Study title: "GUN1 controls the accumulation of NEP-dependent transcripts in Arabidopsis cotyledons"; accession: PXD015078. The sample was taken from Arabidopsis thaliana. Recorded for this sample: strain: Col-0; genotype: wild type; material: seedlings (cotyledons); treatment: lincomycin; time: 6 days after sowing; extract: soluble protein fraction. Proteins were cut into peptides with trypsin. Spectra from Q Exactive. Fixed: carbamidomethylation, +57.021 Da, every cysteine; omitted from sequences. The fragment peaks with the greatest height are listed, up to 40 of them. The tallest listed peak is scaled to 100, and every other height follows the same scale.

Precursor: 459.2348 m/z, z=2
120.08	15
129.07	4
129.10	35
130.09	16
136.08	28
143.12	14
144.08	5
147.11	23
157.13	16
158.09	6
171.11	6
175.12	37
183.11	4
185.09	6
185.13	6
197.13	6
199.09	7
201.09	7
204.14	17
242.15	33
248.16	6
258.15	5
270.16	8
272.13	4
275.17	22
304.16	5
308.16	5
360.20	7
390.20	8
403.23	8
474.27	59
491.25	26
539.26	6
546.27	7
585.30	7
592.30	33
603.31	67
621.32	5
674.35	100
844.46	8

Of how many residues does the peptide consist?
9 residues long.

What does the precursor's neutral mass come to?
It comes to 916.455 Da, via (m/z − 1.00728) × 2.

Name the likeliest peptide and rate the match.
- [-17.0265]-QTLTTDAGK (confidence 0.99)

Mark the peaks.
y1-H2O 129.10
y6 592.30
y5 491.25
y1 147.11
y3 275.17
y2 204.14
y1-NH3 130.09
y4 390.20
a2 185.09
y3-NH3 258.15
b3-H2O 308.16